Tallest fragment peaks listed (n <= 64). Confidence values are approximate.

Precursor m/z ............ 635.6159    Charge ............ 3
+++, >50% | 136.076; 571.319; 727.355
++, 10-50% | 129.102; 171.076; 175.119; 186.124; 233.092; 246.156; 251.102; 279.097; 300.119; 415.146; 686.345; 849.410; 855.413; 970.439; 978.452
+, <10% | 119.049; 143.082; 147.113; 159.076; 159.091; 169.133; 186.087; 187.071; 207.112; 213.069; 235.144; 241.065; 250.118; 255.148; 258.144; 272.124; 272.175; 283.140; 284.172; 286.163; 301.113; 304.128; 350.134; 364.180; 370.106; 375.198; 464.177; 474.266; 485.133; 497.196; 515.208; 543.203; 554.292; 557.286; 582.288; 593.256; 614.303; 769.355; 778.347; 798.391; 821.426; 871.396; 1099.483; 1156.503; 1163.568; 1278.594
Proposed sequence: YDANYDGKEYDPVEAR - high
Mods: none | Molecular formula: C83H117N21O31 | Error: +1.8 ppm | Bond coverage: 13 of 15 | Protein's organism: Homo sapiens | Residues whose order the peaks leave open: Y1-D2, G7-K8
Marked peaks: 175.12 (y1+), 246.16 (y2+), 375.20 (y3+), 474.27 (y4+), 571.32 (y5+), 286.16 (y5++), 686.35 (y6+), 849.41 (y7+), 978.45 (y8+), 1163.57 (y10+), 582.29 (y10++), 1278.59 (y11+), 778.35 (y13++), 279.10 (b2+), 350.13 (b3+), 464.18 (b4+), 554.29 (y5-NH3+), 769.36 (y13-H2O++), 251.10 (a2+), 159.08 (int DA-CO), 186.09 (int AN), 186.12 (int GK), 187.07 (int DA), 258.14 (int KE), 301.11 (int DAN), 136.08 (immonium Y)

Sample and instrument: The sample is from Homo sapiens. The sample: clinical group: histologically normal; time: adult; material: gallbladder; extract: basic reversed-phase peptide fractionation; method: basic reversed-phase fractionation, LTQ Orbitrap Elite; fraction: 15. The experiment used HCD for fragmentation.